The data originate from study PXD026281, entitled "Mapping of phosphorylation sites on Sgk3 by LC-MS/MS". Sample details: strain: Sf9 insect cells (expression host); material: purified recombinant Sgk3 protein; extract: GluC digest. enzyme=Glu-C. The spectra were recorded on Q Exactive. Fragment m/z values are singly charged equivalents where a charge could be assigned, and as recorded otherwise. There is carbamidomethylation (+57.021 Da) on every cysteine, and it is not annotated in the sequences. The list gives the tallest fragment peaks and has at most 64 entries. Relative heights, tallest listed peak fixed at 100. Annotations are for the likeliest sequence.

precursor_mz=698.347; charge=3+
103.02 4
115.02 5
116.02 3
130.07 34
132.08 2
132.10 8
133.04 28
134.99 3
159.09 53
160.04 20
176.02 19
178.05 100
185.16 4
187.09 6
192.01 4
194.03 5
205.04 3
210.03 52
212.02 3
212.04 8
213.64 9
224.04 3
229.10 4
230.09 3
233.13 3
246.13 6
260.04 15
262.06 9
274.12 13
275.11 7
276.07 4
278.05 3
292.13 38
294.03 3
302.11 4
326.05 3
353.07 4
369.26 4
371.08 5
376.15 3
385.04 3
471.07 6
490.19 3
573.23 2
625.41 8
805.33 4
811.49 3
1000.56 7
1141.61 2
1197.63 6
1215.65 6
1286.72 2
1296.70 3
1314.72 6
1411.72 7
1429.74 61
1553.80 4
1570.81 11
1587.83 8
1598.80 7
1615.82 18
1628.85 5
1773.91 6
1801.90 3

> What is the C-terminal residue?
The residue is leucine or isoleucine (L/I).

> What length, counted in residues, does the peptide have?
The peptide has 16 residues.

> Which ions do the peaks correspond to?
{"132.10": "y1", "292.13": "y2", "369.26": "b3", "625.41": "b5", "1000.56": "b8", "1215.65": "b10", "1314.72": "b11", "1429.74": "b12", "1615.82": "b13", "1801.90": "b14", "274.12": "y2-H2O", "1197.63": "b10-H2O", "1296.70": "b11-H2O", "1411.72": "b12-H2O", "1598.80": "b13-NH3", "185.16": "a2", "1286.72": "a11", "1587.83": "a13", "1773.91": "a14", "376.15": "internal-PYD", "490.19": "internal-PYDN", "133.04": "immonium C(cam)", "159.09": "immonium W"}

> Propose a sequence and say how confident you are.
1) VIRKQPYDNTVDWWCL [99%]

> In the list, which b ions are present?
b3, b5, b8, b10, b11, b12, b13 and b14.

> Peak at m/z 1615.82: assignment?
At m/z 1615.82 the ion is b13, which denotes the first 13 residues (VIRKQPYDNTVDW), charge 1+.

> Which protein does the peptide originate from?
Serine/threonine-protein kinase Sgk3 (SGK3, Q96BR1), residues 332 to 347.